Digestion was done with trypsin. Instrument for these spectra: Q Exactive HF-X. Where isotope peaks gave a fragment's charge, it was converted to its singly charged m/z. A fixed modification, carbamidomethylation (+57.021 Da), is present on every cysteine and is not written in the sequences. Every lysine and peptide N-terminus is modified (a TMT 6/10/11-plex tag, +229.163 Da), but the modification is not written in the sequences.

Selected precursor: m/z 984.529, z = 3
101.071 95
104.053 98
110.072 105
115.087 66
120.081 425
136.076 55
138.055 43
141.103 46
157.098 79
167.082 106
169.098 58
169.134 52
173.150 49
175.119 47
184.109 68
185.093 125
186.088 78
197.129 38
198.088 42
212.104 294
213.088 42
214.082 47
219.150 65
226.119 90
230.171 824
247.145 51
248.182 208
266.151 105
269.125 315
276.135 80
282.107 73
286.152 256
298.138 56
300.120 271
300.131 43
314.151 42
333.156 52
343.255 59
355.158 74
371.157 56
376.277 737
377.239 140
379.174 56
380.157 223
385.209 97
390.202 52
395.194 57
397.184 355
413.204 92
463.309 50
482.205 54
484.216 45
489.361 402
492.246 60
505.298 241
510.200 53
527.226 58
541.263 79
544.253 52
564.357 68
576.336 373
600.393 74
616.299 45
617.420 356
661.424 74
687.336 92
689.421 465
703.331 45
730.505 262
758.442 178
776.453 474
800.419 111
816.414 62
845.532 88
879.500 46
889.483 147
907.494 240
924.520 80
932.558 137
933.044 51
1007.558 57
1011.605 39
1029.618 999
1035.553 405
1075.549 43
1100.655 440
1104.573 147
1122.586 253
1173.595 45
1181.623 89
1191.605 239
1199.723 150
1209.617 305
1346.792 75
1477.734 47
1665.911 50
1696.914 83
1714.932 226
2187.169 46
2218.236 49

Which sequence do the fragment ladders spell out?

Since the precursor at m/z 984.529 has charge 3+, its neutral mass is 2950.565 Da.

With water plus a proton (19.018) as the starting point, the y ladder from the C-terminus reads:
y1 376.277: +357.259 = K(+229.16)
y2 489.361: +113.084 = L/I
y3 617.420: +128.059 = Q
y4 730.505: +113.085 = L/I
y5 845.532: +115.027 = D
y6 932.558: +87.026 = S
y7 1029.618: +97.060 = P
y8 1100.655: +71.037 = A
y9 1199.723: +99.068 = V
y10 1346.792: +147.069 = F
Whole peptide (MH+) minus the last y ion: 1604.78 = residues left unassigned

b ions read from the N-terminal end; the starting point is a proton (1.007):
b1 377.239: +376.232 = F with the terminal +229.16
b2 505.298: +128.059 = Q
b3 576.336: +71.038 = A
b4 689.421: +113.085 = L/I
b5 776.453: +87.032 = S
b6 907.494: +131.041 = M
b7 1035.553: +128.059 = Q
b8 1122.586: +87.033 = S
b9 1209.617: +87.031 = S
b(n) 1477.734: +268.117 = a gap (could be H + M, in either order)

Given the precursor mass, the b ion at 1477.734 and the y ion at 1346.792 break bonds that are 128.05 apart: Q

What the steps support is FQALSMQSS[268.117]QFVAPSDLQLK; they leave the rest open. Mass does not tell L from I, so L stands for either.

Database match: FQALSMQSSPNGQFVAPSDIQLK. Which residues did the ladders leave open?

The gap of 268.117 is PNG, calculated 268.117.
Whole peptide: calculated 2950.563 Da, measured 2950.565.

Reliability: 99%
Fragment annotation: 376.277 = y1, 489.361 = y2, 617.420 = y3, 730.505 = y4, 845.532 = y5, 932.558 = y6, 1029.618 = y7, 1100.655 = y8, 1199.723 = y9, 1346.792 = y10, 377.239 = b1, 505.298 = b2, 576.336 = b3, 689.421 = b4, 776.453 = b5, 907.494 = b6, 1035.553 = b7, 1122.586 = b8, 1209.617 = b9, 1477.734 = b12, 600.393 = y3-17, 1011.605 = y7-18, 758.442 = b5-18, 889.483 = b6-18, 1104.573 = b8-18, 1191.605 = b9-18, 661.424 = a4, 879.500 = a6, 1007.558 = a7, 1181.623 = a9, 141.103 = AP-28 internal, 157.098 = SP-28 internal, 167.082 = SP-18 internal, 169.098 = AP internal, 184.109 = PN-28 internal, 185.093 = SP internal, 186.088 = GQ internal, 212.104 = PN internal, 219.150 = FV-28 internal, 247.145 = FV internal, 269.125 = PNG internal, 276.135 = QF internal, 282.107 = PSD-18 internal, 300.120 = PSD internal, 300.131 = NGQ internal, 333.156 = GQF internal, 371.157 = APSD internal, 397.184 = PNGQ internal, 413.204 = PSDI internal, 541.263 = PSDIQ internal, 544.253 = PNGQF internal, 101.071 = imm(Q), 104.053 = imm(M), 120.081 = imm(F), 230.171 = whole tag